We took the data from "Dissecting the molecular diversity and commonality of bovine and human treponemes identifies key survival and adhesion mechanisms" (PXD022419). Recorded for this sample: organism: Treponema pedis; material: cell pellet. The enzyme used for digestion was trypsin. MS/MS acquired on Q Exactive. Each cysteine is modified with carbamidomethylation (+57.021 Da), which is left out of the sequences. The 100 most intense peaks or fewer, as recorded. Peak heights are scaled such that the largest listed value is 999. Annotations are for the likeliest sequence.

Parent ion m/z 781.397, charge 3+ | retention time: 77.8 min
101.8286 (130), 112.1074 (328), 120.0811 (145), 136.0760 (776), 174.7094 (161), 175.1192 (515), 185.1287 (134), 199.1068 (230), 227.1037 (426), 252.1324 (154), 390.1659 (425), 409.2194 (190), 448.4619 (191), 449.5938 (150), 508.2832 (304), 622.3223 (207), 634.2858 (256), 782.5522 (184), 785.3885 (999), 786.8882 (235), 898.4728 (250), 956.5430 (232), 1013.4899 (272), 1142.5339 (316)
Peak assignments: 120.0811 = imm F, 136.0760 = imm Y, 175.1192 = y1, 185.1287 = b2, 199.1068 = internal PT, 390.1659 = internal PEY, 409.2194 = y3, 508.2832 = y4, 622.3223 = y5, 634.2858 = internal PEYPF, 785.3885 = y6, 898.4728 = y7, 1013.4899 = y8, 1142.5339 = y9
Best match: LAPEYPFPTALEDLYNVYAR (0.90)
Formula: C111H160N24O32
Monoisotopic mass: 2341.1630 Da
Share of listed intensity explained: 70%
Bond coverage: 9 of 19
Source protein: Acetyl hydrolase (TPE_2323, S5ZQ75)
Location: 110-129